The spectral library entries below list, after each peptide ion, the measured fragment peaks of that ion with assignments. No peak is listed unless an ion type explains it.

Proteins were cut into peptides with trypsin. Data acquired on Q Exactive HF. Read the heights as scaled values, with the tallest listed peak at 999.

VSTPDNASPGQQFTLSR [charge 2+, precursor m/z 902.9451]
(157.10, 67) "int. SP-CO"
(169.10, 95) "b2-H2O+"
(175.12, 95) "y1+"
(185.09, 93) "int. SP"
(213.09, 176) "int. PD"
(270.14, 139) "b3-H2O+"
(286.14, 104) "int. STP"
(327.13, 284) "int. PDN"
(375.24, 91) "y3+"
(398.17, 166) "int. PDNA"
(623.34, 118) "y5+"
(936.48, 87) "y8+"
(1016.52, 110) "y9-NH3+"
(1033.54, 999) "y9+"
(1120.57, 402) "y10+"
(1191.60, 103) "y11+"
(1305.63, 79) "y12+"
(1517.74, 116) "y14+"
(1518.73, 124) "y14+ isotope"
Probability correct: 0.99